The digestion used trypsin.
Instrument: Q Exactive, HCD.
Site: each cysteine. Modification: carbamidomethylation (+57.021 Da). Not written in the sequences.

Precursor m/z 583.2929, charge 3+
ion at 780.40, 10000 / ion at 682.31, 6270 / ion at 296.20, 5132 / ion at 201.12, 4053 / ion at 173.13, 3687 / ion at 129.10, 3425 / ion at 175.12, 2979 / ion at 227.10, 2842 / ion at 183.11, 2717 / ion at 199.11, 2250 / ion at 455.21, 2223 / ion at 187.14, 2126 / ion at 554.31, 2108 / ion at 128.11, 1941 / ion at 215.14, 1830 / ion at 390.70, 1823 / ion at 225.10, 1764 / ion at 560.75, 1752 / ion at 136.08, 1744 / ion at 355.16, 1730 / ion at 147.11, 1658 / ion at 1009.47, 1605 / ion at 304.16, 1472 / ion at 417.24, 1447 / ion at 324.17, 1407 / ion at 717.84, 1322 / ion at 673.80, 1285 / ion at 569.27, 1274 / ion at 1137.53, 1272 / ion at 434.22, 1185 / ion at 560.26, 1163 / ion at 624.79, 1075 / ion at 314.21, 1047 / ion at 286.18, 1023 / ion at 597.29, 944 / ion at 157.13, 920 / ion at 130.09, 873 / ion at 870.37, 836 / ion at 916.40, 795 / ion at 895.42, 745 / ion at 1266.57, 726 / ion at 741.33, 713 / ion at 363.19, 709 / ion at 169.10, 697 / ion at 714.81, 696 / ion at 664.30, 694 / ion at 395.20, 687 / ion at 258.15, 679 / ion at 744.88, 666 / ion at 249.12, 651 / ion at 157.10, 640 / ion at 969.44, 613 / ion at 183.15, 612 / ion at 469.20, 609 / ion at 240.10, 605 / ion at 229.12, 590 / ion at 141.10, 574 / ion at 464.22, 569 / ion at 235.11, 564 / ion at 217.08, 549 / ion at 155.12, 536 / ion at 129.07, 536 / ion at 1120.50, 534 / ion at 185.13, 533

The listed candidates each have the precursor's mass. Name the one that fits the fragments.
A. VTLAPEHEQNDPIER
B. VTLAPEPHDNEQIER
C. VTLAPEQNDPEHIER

VTLAPEQNDPEHIER, choice C. The b and y ion matches total 10 for A, 10 for B and 15 for C.

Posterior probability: 99%
What each peak is:
  780.40 y6
  682.31 y11(2+)
  296.20 b3-18
  201.12 b2
  173.13 a2
  175.12 y1
  227.10 int(PE)
  183.11 b2-18
  199.11 int(PE-28)
  187.14 int(TL-28)
  554.31 y4
  215.14 int(TL)
  390.70 y6(2+)
  560.75 y9-17(2+)
  355.16 int(PEQ)
  1009.47 y8
  304.16 y2
  417.24 y3
  717.84 y12(2+)
  673.80 y11-17(2+)
  569.27 y9(2+)
  1137.53 y9
  560.26 y9-18(2+)
  624.79 y10-18(2+)
  314.21 b3
  286.18 int(TLA)
  157.13 int(LA-28)
  895.42 y7
  1266.57 y10
  169.10 int(AP)
  469.20 int(PEQN)
  141.10 int(AP-28)
  1120.50 y9-17
  185.13 int(LA)
Likely co-fragmented peptide: SHVASMSEGDFYASEK, charge 3, m/z 582.25; its peaks: y1 147.11, b2 225.10, b3 324.17, y3 363.19, b4 395.20, y4 434.22, y5 597.29, y8 916.40